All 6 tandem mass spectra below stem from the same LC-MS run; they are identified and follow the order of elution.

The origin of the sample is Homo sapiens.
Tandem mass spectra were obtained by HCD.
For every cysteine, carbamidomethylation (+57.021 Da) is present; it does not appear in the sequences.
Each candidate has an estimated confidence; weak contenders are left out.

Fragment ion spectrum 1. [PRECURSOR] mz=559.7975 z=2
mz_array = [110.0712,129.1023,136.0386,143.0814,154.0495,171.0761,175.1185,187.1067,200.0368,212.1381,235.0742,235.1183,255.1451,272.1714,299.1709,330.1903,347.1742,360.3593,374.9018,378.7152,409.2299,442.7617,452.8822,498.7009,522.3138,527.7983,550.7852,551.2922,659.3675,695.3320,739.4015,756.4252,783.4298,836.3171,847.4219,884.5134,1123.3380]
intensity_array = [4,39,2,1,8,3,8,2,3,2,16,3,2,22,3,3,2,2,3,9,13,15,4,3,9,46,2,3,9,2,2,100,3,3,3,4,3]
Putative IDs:
#1 SM(+15.99)KPHLHPR (99%)
Modified residues: oxidation on M2
Protein match: Lysozyme g-like protein 2 (LYG2, Q86SG7)
Taxon: Homo sapiens
Stretches of unproven order: S1-M2
Identified fragments:
  756.4252 y6
  527.7983 prec-CH4SO^2+
  272.1714 y2
  235.0742 b2
  442.7617 y7^2+
  409.2299 y3
  659.3675 y5
  378.7152 y6^2+
  522.3138 y4
  175.1185 y1
  110.0712 imm H
  884.5134 y7
  299.1709 b3-CH4SO
  171.0761 b2-CH4SO
  847.4219 b7
  330.1903 y5^2+
  783.4298 b7-CH4SO
  235.1183 int. PH
  255.1451 y2-NH3
  739.4015 y6-NH3
  347.1742 b6-NH3^2+

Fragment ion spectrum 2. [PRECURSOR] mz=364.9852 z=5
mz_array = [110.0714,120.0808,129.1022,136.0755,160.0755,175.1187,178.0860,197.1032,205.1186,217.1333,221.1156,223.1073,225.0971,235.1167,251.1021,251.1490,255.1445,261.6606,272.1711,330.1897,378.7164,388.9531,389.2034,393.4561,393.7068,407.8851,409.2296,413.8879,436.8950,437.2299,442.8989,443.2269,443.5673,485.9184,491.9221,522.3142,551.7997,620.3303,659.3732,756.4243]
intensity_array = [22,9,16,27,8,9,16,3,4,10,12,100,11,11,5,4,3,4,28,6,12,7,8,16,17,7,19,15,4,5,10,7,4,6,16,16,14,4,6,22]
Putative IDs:
#1 SYPFSHSMKPHLHPR (99%)
Modified residues: none
Protein match: Lysozyme g-like protein 2 (LYG2, Q86SG7)
Taxon: Homo sapiens
Stretches of unproven order: S1-Y2, S7-K9
Identified fragments:
  223.1073 a2
  272.1711 y2
  136.0755 imm Y
  756.4243 y6
  110.0714 imm H
  409.2296 y3
  491.9221 y12^3+
  522.3142 y4
  413.8879 y10^3+
  551.7997 y9^2+
  378.7164 y6^2+
  235.1167 int. PH
  225.0971 int. SH
  442.8989 y11^3+
  120.0808 imm F
  175.1187 y1
  659.3732 y5
  330.1897 y5^2+
  251.1021 b2
  205.1186 y3^2+
  620.3303 y10^2+
  261.6606 y4^2+
  251.1490 int. HL
  197.1032 int. SH-CO
  255.1445 y2-NH3

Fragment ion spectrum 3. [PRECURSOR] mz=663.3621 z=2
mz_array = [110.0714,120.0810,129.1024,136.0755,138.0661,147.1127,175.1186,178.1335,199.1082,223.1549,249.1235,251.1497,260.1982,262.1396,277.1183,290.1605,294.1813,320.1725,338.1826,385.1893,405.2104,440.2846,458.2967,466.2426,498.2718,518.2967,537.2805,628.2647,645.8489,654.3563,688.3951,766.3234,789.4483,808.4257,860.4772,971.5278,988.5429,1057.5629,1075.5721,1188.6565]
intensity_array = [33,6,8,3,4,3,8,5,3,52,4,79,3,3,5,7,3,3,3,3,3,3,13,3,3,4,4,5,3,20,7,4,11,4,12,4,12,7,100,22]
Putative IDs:
#1 HLSQATGILTER (99%)
Modified residues: none
Protein match: Lysozyme g-like protein 2 (LYG2, Q86SG7)
Taxon: Homo sapiens
Stretches of unproven order: G7-I8, T10-E11
Identified fragments:
  1075.5721 y10
  251.1497 b2
  223.1549 a2
  110.0714 imm H
  1188.6565 y11
  654.3563 prec-H2O^2+
  988.5429 y9
  860.4772 y8
  789.4483 y7
  175.1186 y1
  688.3951 y6
  1057.5629 y10-H2O
  808.4257 b8
  971.5278 y9-NH3
  537.2805 b5
  518.2967 y4
  405.2104 y3
  338.1826 b3
  466.2426 b4
  320.1725 b3-H2O

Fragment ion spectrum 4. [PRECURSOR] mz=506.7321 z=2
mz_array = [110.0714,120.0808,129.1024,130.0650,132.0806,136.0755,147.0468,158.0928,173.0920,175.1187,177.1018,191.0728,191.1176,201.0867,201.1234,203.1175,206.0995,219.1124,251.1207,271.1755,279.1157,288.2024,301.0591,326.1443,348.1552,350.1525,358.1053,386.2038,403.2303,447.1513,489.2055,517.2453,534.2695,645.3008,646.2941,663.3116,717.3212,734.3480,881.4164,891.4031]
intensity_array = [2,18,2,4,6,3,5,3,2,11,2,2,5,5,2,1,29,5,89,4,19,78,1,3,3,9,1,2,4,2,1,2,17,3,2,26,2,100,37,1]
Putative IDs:
#1 MFAEMDLR (99%)
Modified residues: none
Protein match: Lysozyme g-like protein 2 (LYG2, Q86SG7)
Taxon: Homo sapiens
Stretches of unproven order: none
Identified fragments:
  734.3480 y6
  251.1207 a2
  288.2024 y2
  881.4164 y7
  663.3116 y5
  279.1157 b2
  120.0808 imm F
  534.2695 y4
  175.1187 y1
  350.1525 b3
  201.0867 int. AE
  191.1176 int. FA-CO
  219.1124 int. FA
  403.2303 y3
  271.1755 y2-NH3
  645.3008 y5-H2O
  158.0928 y1-NH3
  348.1552 int. FAE
  447.1513 int. AEMD
  173.0920 int. AE-CO
  717.3212 y6-NH3
  517.2453 y4-NH3
  386.2038 y3-NH3

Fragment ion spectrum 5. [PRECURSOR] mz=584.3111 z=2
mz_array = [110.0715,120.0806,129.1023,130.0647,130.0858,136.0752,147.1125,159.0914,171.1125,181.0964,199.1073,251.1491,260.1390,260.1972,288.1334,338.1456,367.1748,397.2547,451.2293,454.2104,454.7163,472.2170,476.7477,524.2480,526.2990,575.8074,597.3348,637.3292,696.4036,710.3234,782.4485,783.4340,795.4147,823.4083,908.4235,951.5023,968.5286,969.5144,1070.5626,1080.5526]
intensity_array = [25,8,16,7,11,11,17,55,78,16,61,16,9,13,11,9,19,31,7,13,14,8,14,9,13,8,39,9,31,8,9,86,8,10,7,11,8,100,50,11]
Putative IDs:
#1 PTWSVAQ(+0.98)HLK (99%)
Modified residues: deamidation on Q7
Protein match: Lysozyme g-like protein 2 (LYG2, Q86SG7)
Taxon: Homo sapiens
Stretches of unproven order: none
Identified fragments:
  969.5144 y8
  783.4340 y7
  171.1125 a2
  199.1073 b2
  159.0914 imm W
  1070.5626 y9
  597.3348 y5
  397.2547 y3
  696.4036 y6
  110.0715 imm H
  367.1748 b3-H2O
  147.1125 y1
  251.1491 int. HL
  129.1023 y1-H2O
  181.0964 b2-H2O
  454.7163 b8^2+
  476.7477 y8-NH3^2+
  526.2990 y4
  454.2104 b4-H2O
  260.1972 y2
  951.5023 y8-H2O
  130.0858 y1-NH3
  288.1334 int. TW
  260.1390 int. TW-CO
  338.1456 int. AQ(+0.98)H
  472.2170 b4
  451.2293 int. AQ(+0.98)HL
  908.4235 b8

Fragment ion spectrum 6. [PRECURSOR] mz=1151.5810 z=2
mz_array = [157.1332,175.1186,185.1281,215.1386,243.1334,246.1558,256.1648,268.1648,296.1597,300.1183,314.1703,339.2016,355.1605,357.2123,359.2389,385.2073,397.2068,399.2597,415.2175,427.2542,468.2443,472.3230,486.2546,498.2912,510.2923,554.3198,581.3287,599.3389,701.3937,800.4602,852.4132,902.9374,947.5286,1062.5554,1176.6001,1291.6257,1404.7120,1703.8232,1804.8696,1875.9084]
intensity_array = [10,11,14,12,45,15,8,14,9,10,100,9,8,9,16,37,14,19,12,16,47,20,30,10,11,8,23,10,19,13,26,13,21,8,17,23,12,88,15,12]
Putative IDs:
#1 IEAIATPSDIDNDFVNDIIAR (99%)
Modified residues: none
Protein match: Lysozyme g-like protein 2 (LYG2, Q86SG7)
Taxon: Homo sapiens
Stretches of unproven order: I1-E2, P7-D9, N16-D17
Identified fragments:
  314.1703 b3
  1703.8232 y15
  243.1334 b2
  385.2073 int. EAIA
  852.4132 y15^2+
  581.3287 b6-H2O
  1291.6257 y11
  947.5286 y8
  472.3230 y4
  399.2597 a4
  701.3937 y6
  1176.6001 y10
  359.2389 y3
  427.2542 b4
  246.1558 y2
  1804.8696 y16
  185.1281 int. AI
  902.9374 y16^2+
  800.4602 y7
  215.1386 a2
  1404.7120 y12
  1875.9084 y17
  175.1186 y1
  157.1332 int. AI-CO
  300.1183 int. PSD
  599.3389 b6
  498.2912 b5
  296.1597 b3-H2O
  357.2123 int. AIAT
  1062.5554 y9
  256.1648 int. AIA